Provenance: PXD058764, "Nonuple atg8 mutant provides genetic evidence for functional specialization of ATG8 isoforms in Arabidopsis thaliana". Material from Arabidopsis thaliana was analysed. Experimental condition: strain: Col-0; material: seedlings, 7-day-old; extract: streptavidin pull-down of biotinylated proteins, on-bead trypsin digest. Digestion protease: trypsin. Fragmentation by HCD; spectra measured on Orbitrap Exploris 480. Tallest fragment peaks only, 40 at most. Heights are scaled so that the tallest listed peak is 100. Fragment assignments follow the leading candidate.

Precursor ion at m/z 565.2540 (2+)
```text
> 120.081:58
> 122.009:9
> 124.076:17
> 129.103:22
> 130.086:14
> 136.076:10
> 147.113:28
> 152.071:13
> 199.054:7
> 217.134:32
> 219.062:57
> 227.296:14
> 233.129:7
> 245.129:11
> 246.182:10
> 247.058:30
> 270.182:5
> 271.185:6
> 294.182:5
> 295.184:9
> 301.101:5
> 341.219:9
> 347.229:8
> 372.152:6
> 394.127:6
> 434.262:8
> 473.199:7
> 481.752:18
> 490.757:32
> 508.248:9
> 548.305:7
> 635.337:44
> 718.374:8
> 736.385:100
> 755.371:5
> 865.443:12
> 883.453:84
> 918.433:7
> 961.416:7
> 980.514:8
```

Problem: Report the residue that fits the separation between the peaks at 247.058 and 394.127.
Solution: The residue mass of phenylalanine (F) is 147.068, which matches the gap of 147.069.

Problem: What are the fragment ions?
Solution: 120.081 -> Imm-F; 122.009 -> a1; 129.103 -> y1-H2O; 130.086 -> y1-NH3; 147.113 -> y1; 217.134 -> internal-PF-CO; 219.062 -> a2; 245.129 -> internal-PF; 246.182 -> y2; 247.058 -> b2; 347.229 -> y3; 394.127 -> b3; 434.262 -> y4; 481.752 -> y9-H2O^2; 490.757 -> y9^2; 548.305 -> y5; 635.337 -> y6; 718.374 -> y7-H2O; 736.385 -> y7; 865.443 -> y8-H2O; 883.453 -> y8; 980.514 -> y9

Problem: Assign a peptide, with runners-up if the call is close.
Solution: C[Methylthio]PFTSNSTVK [firm]

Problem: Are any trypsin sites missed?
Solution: No site was missed.

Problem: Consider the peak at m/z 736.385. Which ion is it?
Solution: m/z 736.385 is identified as y7, representing the last 7 residues (TSNSTVK), charge 1+.

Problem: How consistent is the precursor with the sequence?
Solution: The calculated m/z is 565.2545, so the error is -0.8 ppm.

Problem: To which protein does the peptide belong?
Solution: PWWP domain-containing protein 3 (PDP3, Q9FNE4), residues 927 to 936; it is shared, with other genes numbering 3.